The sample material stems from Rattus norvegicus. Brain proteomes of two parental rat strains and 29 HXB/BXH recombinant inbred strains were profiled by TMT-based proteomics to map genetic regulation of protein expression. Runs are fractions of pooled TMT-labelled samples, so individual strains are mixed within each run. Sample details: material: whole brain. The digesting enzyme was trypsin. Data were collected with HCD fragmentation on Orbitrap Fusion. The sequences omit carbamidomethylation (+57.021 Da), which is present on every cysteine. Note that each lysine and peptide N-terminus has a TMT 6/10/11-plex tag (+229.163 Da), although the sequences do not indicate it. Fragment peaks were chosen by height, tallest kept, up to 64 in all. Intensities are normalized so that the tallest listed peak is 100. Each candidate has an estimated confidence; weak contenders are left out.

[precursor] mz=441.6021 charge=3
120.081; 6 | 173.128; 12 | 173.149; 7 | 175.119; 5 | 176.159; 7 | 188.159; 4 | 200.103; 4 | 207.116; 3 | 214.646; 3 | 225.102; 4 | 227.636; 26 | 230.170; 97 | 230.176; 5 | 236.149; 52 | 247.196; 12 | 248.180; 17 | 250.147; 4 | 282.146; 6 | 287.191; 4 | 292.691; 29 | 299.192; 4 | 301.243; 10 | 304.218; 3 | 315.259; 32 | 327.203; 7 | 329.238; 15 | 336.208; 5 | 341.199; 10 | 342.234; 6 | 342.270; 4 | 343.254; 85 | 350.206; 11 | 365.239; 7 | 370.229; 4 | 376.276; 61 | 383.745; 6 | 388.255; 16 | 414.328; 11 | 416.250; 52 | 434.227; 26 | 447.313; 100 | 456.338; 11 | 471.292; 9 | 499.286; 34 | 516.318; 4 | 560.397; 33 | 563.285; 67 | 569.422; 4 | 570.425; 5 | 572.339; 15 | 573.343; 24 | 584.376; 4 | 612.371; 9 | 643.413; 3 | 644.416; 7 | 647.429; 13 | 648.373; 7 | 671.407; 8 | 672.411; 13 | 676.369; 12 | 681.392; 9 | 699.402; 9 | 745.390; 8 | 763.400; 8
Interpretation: WM[+15.9949]LSLAK
Probability correct: 99%
Elemental formula: C56[13C]8H105N11[15N]2O14S
Precursor mass error: +0.8 ppm
Source protein: 2',3'-cyclic-nucleotide 3'-phosphodiesterase (Cnp, P13233)
Species: Rattus norvegicus
Neutral mass: 1321.784 Da
Order not shown by the fragments: none
Explained peaks:
120.081; 6 none | 173.128; 12 none | 173.149; 7 none | 175.119; 5 none | 176.159; 7 none | 188.159; 4 none | 200.103; 4 none | 207.116; 3 none | 214.646; 3 none | 225.102; 4 none | 227.636; 26 none | 230.170; 97 whole tag | 230.176; 5 none | 236.149; 52 none | 247.196; 12 none | 248.180; 17 none | 250.147; 4 none | 282.146; 6 none | 287.191; 4 none | 292.691; 29 none | 299.192; 4 none | 301.243; 10 none | 304.218; 3 none | 315.259; 32 none | 327.203; 7 none | 329.238; 15 none | 336.208; 5 none | 341.199; 10 none | 342.234; 6 none | 342.270; 4 none | 343.254; 85 none | 350.206; 11 none | 365.239; 7 none | 370.229; 4 none | 376.276; 61 y1 | 383.745; 6 none | 388.255; 16 a1 | 414.328; 11 none | 416.250; 52 b1 | 434.227; 26 none | 447.313; 100 y2 | 456.338; 11 none | 471.292; 9 none | 499.286; 34 b2-CH4SO | 516.318; 4 none | 560.397; 33 y3 | 563.285; 67 b2 | 569.422; 4 none | 570.425; 5 none | 572.339; 15 none | 573.343; 24 none | 584.376; 4 none | 612.371; 9 b3-CH4SO | 643.413; 3 none | 644.416; 7 none | 647.429; 13 y4 | 648.373; 7 a3 | 671.407; 8 none | 672.411; 13 none | 676.369; 12 b3 | 681.392; 9 none | 699.402; 9 b4-CH4SO | 745.390; 8 b4-H2O | 763.400; 8 b4